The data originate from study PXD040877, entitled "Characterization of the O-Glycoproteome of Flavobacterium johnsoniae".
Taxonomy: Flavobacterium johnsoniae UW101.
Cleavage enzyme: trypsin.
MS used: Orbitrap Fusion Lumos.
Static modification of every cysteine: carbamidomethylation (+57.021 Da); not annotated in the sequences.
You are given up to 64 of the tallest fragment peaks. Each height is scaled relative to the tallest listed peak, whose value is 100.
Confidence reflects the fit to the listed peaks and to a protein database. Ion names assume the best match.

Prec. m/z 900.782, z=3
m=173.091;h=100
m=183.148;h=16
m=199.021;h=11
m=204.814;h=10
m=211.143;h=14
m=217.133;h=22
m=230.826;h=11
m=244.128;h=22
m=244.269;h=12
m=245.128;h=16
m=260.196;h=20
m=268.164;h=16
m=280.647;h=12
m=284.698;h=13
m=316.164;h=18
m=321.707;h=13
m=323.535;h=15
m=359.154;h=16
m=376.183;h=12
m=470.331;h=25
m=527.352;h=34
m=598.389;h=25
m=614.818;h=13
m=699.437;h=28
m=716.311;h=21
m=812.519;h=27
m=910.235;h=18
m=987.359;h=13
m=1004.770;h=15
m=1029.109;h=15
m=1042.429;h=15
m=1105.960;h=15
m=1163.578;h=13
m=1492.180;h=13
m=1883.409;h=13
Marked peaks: 173.09 (b(2)), 183.15 (int. PI-CO), 211.14 (int. PI), 217.13 (int. PF-CO), 244.13 (b(3)), 245.13 (int. PF), 260.20 (y(2)), 268.16 (int. GPI), 316.16 (int. PFA), 359.15 (b(4)), 376.18 (int. FEV), 470.33 (y(4)), 527.35 (y(5)), 598.39 (y(6)), 699.44 (y(7)), 812.52 (y(8))
Proposed peptides:
1) TAADPFASADNHDSLFEVLTAGPIIK, strong
Mods: none
Chemical formula: C121H186N30O40
Share of listed intensity explained: 61%
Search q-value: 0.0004
From protein: SusC-like TonB-dependent receptor (Fjoh_2894, A5FFV0)
Protein positions: 120-145
Measured neutral mass: 2699.324 Da